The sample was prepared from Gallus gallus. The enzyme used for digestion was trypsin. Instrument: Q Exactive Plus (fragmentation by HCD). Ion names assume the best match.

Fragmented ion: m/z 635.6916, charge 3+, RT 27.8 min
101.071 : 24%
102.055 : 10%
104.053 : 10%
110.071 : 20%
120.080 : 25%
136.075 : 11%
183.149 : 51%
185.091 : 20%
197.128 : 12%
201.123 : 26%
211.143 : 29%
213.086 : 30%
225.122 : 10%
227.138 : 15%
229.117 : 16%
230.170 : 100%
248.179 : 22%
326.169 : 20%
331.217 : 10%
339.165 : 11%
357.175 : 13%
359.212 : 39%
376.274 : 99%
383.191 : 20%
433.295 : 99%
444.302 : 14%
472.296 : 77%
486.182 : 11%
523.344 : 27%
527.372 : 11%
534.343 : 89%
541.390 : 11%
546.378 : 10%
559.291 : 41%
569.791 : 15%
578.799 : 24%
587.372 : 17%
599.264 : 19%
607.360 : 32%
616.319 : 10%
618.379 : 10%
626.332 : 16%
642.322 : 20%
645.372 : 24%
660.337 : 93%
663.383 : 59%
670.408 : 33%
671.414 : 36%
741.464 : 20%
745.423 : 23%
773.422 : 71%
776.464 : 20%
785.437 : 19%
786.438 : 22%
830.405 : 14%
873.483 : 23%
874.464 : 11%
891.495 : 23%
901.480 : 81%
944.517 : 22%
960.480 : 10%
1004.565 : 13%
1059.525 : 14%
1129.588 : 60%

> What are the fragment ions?
101.071,immonium Q
102.055,immonium E
201.123,int(ID-CO)
229.117,int(ID)
230.170,intact tag
357.175,int(QID)
376.274,y1
433.295,y2
534.343,y3
559.291,b3
642.322,b4-H2O
645.372,y4-H2O
660.337,b4
663.383,y4
745.423,a5
773.422,b5
776.464,y5
873.483,y6-H2O
874.464,y6-NH3
891.495,y6
901.480,b6
1129.588,b8

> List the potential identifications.
1) (tmt)-VN(deam)DTIQIDLETGK(tmt) - fairly confident

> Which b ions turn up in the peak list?
b3, b4, b5, b6 and b8.

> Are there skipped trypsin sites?
No missed sites.